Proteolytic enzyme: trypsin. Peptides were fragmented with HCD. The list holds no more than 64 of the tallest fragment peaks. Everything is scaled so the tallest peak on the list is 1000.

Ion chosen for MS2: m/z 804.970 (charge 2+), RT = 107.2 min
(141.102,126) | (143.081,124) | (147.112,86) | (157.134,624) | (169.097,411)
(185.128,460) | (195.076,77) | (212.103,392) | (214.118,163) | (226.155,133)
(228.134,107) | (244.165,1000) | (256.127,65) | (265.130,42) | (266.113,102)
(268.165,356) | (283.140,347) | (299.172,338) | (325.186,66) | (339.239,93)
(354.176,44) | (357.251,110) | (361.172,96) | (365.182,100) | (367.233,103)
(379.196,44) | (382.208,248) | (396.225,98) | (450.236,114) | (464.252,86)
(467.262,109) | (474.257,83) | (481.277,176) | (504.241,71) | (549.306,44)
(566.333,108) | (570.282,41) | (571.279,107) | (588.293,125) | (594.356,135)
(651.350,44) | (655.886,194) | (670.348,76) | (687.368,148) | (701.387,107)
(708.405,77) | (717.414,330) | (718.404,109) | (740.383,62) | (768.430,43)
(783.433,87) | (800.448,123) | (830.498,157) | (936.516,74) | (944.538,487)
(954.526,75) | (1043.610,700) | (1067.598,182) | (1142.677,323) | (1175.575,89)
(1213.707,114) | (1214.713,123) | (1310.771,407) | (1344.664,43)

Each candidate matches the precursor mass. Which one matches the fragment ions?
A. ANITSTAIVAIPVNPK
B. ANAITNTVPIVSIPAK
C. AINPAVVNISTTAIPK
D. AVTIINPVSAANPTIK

C, peptide AINPAVVNISTTAIPK.

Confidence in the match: 0.99
Matched peaks: y1 = 147.112, y2 = 244.165, y3 = 357.251, y7 = 717.414, y8 = 830.498, y9 = 944.538, y10 = 1043.610, y11 = 1142.677, y12 = 1213.707, y13 = 1310.771, y13^2+ = 655.886, b2 = 185.128, b3 = 299.172, b4 = 396.225, b5 = 467.262, b6 = 566.333, y2-H2O = 226.155, y3-H2O = 339.239, b4-NH3 = 379.196, b5-NH3 = 450.236, b6-NH3 = 549.306, a2 = 157.134, PA-CO internal = 141.102, PA internal = 169.097, NP internal = 212.103, VN internal = 214.118, IN internal = 228.134, PAV internal = 268.165, NPA internal = 283.140, INP internal = 325.186, STTA internal = 361.172, PAVV internal = 367.233, NPAV internal = 382.208, PAVVN internal = 481.277, y12 13C = 1214.713